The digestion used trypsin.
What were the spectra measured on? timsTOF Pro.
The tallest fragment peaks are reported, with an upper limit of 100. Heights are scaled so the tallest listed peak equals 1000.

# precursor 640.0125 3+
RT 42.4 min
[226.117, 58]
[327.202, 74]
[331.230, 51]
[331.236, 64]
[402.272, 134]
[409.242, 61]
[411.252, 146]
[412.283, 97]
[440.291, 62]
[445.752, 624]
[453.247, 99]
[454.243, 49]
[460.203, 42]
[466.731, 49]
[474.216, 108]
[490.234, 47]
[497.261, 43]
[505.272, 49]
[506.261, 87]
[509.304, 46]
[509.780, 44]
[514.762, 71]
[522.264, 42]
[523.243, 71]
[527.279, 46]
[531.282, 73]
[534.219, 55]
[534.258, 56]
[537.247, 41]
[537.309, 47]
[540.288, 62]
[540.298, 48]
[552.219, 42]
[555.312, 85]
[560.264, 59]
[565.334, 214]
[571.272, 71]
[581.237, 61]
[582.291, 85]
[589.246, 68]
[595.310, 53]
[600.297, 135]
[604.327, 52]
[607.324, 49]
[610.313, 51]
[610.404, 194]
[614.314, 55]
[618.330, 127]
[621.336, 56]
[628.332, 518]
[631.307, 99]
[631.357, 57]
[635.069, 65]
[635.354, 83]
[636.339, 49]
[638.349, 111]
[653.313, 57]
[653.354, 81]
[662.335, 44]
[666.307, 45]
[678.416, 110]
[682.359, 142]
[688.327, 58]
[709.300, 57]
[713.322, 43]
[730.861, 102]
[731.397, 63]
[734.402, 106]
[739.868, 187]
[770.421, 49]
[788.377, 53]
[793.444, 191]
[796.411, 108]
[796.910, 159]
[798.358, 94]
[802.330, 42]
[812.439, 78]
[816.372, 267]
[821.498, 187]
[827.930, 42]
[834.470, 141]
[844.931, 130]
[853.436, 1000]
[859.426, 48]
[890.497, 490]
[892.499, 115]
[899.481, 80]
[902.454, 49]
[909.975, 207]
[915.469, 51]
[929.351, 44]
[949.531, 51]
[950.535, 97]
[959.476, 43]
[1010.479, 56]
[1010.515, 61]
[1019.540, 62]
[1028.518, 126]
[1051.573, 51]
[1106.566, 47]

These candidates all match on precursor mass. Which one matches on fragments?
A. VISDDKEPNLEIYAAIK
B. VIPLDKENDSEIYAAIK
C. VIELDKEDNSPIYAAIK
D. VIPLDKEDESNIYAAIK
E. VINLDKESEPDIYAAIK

VINLDKESEPDIYAAIK, listed as E. Matched b and y ions per candidate: 6 for A, 7 for B, 6 for C, 6 for D and 21 for E.

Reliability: very high
Assignments:
327.202 → b3
331.236 → y3
402.272 → y4
440.291 → b4
445.752 → y8^2
460.203 → int(DKES)
474.216 → int(KESE)
514.762 → b9^2
537.309 → b5-H2O
555.312 → b5
565.334 → y5
631.307 → int(PDIYAA)
678.416 → y6
682.359 → y12^2
730.861 → y13-H2O^2
739.868 → y13^2
793.444 → y7
796.411 → y14^2
796.910 → y14^2 isotope
812.439 → b7
844.931 → y15-NH3^2
853.436 → y15^2
890.497 → y8
899.481 → b8
909.975 → y16^2
1010.515 → b9-H2O
1019.540 → y9
1028.518 → b9
1106.566 → y10